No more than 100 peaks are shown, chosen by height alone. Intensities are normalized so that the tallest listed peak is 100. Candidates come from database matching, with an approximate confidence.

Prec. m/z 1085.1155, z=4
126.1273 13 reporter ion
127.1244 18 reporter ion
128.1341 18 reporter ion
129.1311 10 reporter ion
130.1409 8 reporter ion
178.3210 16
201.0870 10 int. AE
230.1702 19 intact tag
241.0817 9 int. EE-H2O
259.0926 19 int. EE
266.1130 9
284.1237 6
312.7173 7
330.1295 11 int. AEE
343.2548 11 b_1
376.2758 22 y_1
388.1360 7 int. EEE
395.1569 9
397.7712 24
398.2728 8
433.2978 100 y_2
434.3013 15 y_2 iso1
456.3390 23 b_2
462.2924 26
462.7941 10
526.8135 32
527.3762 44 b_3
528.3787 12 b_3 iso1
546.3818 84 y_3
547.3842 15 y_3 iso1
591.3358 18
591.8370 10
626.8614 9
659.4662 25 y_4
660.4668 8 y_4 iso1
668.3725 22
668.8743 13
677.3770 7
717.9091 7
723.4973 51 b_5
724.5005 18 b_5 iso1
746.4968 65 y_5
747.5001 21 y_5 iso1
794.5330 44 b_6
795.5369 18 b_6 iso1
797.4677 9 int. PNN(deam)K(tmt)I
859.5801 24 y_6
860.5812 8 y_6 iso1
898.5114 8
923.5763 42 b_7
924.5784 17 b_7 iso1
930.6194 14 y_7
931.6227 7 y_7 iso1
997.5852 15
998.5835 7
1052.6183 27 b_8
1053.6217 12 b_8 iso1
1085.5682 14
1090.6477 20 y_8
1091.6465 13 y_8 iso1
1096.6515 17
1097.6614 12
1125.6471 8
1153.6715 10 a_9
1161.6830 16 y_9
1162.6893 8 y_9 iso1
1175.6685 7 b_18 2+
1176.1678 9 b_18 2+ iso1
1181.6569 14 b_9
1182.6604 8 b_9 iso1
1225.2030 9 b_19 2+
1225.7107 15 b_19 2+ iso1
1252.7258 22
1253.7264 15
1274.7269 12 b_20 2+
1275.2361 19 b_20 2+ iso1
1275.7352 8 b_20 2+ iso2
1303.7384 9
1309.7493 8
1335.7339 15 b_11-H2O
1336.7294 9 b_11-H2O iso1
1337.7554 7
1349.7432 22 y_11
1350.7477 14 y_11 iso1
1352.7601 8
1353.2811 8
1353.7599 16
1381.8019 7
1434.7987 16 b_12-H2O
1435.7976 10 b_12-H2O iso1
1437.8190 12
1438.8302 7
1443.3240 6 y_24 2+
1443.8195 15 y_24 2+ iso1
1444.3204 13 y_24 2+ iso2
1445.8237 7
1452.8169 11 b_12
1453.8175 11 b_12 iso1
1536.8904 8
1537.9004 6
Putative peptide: (tmt)-LIAPVAEEEATVPNN(deam)K(tmt)ITVVGVGQVGMAC(cam)AISILGK(tmt) - 55%; (tmt)-LIAPVAEEEATVPN(deam)NK(tmt)ITVVGVGQVGMAC(cam)AISILGK(tmt) - 40%
Protein: L-lactate dehydrogenase B chain (LDHB, P07195)
Protein positions: 8-43
Observed mass: 4336.433 Da

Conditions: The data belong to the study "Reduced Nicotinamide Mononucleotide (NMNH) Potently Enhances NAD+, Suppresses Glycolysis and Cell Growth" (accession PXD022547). Biological source: Homo sapiens. Experimental condition: material: cultured cells. The proteins underwent trypsin digestion. Data were collected with HCD fragmentation on Orbitrap Fusion Lumos.